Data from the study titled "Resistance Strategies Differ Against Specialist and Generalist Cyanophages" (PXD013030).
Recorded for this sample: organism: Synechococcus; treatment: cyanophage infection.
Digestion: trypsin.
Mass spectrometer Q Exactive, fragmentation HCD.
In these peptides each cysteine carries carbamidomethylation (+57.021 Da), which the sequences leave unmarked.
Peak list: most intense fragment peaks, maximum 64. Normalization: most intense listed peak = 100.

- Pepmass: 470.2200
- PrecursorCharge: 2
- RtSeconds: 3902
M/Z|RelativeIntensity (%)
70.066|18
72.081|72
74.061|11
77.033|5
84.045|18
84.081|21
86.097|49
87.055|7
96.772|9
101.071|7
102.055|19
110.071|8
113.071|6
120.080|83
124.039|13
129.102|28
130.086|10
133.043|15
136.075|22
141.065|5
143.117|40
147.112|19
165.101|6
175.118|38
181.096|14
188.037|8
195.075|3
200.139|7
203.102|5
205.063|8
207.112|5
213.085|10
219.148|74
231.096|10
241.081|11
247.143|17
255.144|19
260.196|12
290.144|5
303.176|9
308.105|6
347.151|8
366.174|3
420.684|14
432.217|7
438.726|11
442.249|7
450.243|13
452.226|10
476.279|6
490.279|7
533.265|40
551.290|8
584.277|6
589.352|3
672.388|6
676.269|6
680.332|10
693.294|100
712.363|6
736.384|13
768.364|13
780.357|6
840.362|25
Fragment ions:
immonium V	72.081
immonium T	74.061
immonium E-18	84.045
immonium Q	101.071
immonium E	102.055
immonium F	120.080
immonium C(cam)	133.043
y1	175.118
a2	219.148
b2	247.143
int FC	308.105
y5^2+	347.151
y6^2+	420.684
y3	432.217
y4	533.265
y5-17	676.269
y5	693.294
y6	840.362
Peptide call: VFCTQER
Estimated probability: 0.99
Modifications: only the fixed ones | Elemental formula: C39H62N12O13S | Precursor mass error: -2.7 ppm | Matched intensity: 52% | Neutral mass: 938.425 Da | Stretches of unproven order: Q5-E6